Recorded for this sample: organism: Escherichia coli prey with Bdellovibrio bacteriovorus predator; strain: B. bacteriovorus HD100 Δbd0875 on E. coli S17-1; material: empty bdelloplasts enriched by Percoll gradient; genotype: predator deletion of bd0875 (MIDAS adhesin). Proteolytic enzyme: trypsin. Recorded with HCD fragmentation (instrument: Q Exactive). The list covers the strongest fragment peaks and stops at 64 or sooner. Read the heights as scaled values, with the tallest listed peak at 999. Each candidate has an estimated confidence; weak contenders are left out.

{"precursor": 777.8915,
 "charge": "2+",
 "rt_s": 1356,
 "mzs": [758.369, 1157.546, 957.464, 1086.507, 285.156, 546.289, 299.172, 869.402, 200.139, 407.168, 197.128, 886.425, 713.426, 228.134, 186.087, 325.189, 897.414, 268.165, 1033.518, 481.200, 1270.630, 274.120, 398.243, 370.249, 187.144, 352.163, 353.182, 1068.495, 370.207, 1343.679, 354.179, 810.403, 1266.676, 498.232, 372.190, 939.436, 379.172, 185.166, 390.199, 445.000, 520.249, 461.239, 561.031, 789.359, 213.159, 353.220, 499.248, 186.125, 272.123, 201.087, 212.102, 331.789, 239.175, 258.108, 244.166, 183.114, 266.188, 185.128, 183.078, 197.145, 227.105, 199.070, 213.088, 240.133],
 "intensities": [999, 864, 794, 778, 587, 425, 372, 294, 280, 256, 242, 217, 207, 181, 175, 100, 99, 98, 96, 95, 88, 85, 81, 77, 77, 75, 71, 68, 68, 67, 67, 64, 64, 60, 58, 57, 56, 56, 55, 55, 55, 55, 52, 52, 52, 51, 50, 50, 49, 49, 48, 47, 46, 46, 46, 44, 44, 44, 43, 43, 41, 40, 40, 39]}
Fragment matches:
546.289 y4
758.369 y6 +PD
886.425 y7 +Q
957.464 y8 +A
1086.507 y9 +E
1157.546 y10 +A
1270.630 y11 +L
285.156 b3 +VAN
398.243 b4 +L
869.402 y7-NH3
1068.495 y9-H2O
183.078 int(AE-H2O)
185.128 int(LA)
186.087 int(AN)
200.139 int(NL-CO)
201.087 int(AE)
213.088 int(PD)
228.134 int(NL)
272.123 int(AEA)
299.172 int(ANL)
370.207 int(ANLA)
498.232 int(PDRE)
Candidate: VANLAEAQPDREIE
Assignment confidence: 99%
Not ruled out: none found
Modified residues: none; Monoisotopic mass: 1553.7686 Da; Matched intensity: 68%; Cleavages seen: 7 of 13; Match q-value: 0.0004; Precursor neutral mass: 1553.768 Da; Residues whose order the peaks leave open: V1-N3, P9-D10, R11-E14